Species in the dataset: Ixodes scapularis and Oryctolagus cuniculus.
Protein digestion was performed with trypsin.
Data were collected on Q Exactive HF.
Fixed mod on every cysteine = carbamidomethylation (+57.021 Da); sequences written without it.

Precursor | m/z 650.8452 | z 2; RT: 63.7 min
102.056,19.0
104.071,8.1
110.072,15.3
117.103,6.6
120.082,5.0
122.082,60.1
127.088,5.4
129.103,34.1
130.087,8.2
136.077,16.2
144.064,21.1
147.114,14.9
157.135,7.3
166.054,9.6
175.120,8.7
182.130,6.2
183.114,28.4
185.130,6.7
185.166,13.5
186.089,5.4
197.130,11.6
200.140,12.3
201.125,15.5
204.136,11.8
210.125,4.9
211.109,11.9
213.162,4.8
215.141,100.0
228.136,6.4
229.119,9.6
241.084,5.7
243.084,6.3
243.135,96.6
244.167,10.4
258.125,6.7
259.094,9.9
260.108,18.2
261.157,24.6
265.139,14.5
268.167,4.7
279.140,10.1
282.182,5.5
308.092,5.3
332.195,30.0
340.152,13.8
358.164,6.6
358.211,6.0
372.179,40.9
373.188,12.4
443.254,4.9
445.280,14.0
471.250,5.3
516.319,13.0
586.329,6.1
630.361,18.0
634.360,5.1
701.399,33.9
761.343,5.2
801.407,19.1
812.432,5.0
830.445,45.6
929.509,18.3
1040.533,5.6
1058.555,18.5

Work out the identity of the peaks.
147.11 = y1, 204.14 = y2, 261.16 = y3, 332.20 = y4, 445.28 = y5, 516.32 = y6, 630.36 = y7, 701.40 = y8, 830.45 = y9, 929.51 = y10, 1058.56 = y11, 243.14 = b2, 372.18 = b3, 471.25 = b4, 1040.53 = b10, 129.10 = y1-H2O, 130.09 = y1-NH3, 812.43 = y9-H2O, 215.14 = a2, 443.25 = a4, 157.14 = AL-CO internal, 185.13 = AL internal, 186.09 = AN internal, 201.13 = EV-CO internal, 211.11 = EV-H2O internal, 229.12 = EV internal, 241.08 = EE-H2O internal, 259.09 = EE internal, 340.15 = EEV-H2O internal, 358.16 = EEV internal, 102.06 = immonium E

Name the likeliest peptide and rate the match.
LEEVEANALAGGK, 99%

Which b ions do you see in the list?
b2, b3, b4 and b10.

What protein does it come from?
Putative myosin class ii heavy chain (A0A4D5RJP2, Ixodes scapularis), residues 720 to 732 (other genes whose proteins hold it: 1).

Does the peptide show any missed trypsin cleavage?
Missed cleavages: none.

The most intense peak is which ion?
m/z: 215.141 | Ion: a2 | Description: the first 2 residues (LE), charge 1+, minus CO